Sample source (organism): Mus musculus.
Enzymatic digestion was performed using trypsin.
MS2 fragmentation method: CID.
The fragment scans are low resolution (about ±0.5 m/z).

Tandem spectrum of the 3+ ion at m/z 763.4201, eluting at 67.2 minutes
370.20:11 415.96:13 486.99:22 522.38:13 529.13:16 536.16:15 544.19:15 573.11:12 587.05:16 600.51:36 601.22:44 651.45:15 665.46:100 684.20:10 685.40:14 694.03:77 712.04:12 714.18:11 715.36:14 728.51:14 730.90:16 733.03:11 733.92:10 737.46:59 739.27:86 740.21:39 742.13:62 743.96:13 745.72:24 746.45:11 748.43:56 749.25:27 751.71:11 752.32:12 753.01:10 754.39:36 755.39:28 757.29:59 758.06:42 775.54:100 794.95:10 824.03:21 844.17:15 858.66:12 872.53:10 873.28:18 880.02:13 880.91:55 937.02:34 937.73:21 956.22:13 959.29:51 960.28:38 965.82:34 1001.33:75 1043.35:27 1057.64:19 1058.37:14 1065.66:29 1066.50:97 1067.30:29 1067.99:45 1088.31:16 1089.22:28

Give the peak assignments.
y6 at 739.27; y16(2+) at 965.82; b6(2+) at 486.99; b8(2+) +VE at 601.22; b9(2+) +E at 665.46; b10(2+) +G at 694.03; b11(2+) +Y at 775.54; b12(2+) +P at 824.03; b13(2+) +I at 880.91; b14(2+) +L at 937.02; b15(2+) +Q at 1001.33; b16(2+) +L at 1057.64; y14(2+) or b5 at 858.66; y6 isotope at 740.21

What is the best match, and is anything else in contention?
- (tmt)-ETLRENVEEGYPILQLR | very high

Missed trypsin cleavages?
1 skipped, after R4.

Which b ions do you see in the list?
b6, b8, b9, b10, b11, b12, b13, b14, b15 and b16.